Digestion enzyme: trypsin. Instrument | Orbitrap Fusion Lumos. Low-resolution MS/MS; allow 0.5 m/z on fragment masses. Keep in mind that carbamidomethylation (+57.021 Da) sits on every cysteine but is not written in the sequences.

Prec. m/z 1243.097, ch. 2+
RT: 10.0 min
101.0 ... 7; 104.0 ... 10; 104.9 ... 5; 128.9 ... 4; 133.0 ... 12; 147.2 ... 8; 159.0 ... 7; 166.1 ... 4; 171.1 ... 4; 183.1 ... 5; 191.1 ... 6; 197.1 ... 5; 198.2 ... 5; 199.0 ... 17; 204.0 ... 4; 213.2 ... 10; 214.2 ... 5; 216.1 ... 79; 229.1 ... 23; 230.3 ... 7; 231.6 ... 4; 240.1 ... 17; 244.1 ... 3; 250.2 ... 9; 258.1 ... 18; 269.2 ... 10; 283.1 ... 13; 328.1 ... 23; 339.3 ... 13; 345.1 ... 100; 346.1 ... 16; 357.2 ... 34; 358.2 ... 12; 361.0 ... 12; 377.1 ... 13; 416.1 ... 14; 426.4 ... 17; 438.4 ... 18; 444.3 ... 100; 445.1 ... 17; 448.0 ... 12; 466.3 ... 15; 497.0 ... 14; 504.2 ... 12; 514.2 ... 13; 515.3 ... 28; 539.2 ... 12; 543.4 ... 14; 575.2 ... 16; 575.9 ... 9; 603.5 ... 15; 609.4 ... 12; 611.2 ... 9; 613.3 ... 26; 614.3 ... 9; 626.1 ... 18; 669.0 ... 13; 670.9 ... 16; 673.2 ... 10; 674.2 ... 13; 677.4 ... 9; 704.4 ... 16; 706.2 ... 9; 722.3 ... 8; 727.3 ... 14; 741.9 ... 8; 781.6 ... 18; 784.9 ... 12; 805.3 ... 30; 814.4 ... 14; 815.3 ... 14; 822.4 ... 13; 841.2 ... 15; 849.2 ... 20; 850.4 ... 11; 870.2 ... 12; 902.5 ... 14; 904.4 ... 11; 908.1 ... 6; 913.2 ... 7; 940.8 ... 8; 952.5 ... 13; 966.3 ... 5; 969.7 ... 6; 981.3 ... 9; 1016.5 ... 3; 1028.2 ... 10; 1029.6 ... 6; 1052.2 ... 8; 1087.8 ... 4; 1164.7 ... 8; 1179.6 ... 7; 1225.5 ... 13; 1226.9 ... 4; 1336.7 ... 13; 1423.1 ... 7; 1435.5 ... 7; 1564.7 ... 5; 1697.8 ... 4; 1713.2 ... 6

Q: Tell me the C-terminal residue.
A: Lysine, K.

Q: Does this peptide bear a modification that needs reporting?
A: Modifications to report: none.

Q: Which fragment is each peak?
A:
- 147.2: y1
- 377.1: y3
- 514.2: y4
- 613.3: y5
- 727.3: y6
- 814.4: y7
- 1225.5: y12
- 216.1: b2
- 345.1: b3
- 444.3: b4
- 543.4: b5
- 904.4: b8
- 969.7: y9-NH3
- 1564.7: y15-NH3
- 198.2: b2-H2O
- 199.0: b2-NH3
- 328.1: b3-NH3
- 416.1: a4
- 515.3: a5
- 104.0: imm(M)
- 445.1: b4 iso1
- 614.3: y5 iso1

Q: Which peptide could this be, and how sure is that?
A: SQEVVETMCPVPAAATSNVHMVK (99%)

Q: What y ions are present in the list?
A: y1, y3, y4, y5, y6, y7 and y12.

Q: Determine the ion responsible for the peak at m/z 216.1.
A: The signal at m/z 216.1 is annotated b2: the first 2 residues (SQ), charge 1+.

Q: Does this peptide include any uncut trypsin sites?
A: It has none.

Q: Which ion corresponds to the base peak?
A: mz=345.1; ion=b3; description=the first 3 residues (SQE), charge 1+